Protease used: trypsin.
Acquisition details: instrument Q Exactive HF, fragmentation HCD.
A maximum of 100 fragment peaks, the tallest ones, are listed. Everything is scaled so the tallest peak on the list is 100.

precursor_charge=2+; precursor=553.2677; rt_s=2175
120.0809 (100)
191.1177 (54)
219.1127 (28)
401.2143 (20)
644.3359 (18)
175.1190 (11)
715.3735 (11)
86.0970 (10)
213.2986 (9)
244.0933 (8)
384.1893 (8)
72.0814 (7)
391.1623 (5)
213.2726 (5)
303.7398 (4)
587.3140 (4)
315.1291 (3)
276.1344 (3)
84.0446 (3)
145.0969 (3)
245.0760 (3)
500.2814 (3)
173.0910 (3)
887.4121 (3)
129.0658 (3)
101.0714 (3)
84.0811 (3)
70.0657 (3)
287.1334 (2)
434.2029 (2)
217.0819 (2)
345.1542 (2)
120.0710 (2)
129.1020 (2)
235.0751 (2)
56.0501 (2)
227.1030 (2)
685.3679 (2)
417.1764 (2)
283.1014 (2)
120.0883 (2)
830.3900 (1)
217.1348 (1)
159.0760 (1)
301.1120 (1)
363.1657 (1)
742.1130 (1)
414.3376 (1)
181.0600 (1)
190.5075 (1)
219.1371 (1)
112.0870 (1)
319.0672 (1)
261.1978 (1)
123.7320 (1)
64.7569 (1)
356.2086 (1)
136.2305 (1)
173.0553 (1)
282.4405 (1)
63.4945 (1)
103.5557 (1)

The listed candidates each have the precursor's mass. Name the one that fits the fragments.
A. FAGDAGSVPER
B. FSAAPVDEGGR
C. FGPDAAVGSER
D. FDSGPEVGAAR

A
Ion matches (b and y): 9 for A, 1 for B, 2 for C and 1 for D.

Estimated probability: 99%
Assignments:
mz,ion
175.1190,y1
401.2143,y3
500.2814,y4
587.3140,y5
644.3359,y6
715.3735,y7
219.1127,b2
276.1344,b3
391.1623,b4
287.1334,y2-NH3
384.1893,y3-NH3
191.1177,a2
363.1657,a4
101.0714,internal-AG-CO
129.0658,internal-AG
173.0553,internal-GD
227.1030,internal-PE
244.0933,internal-AGD
301.1120,internal-GDAG
315.1291,internal-AGDA
70.0657,imm(P)
72.0814,imm(V)
84.0446,imm(E-H2O)
112.0870,imm(R-NH3)
120.0809,imm(F)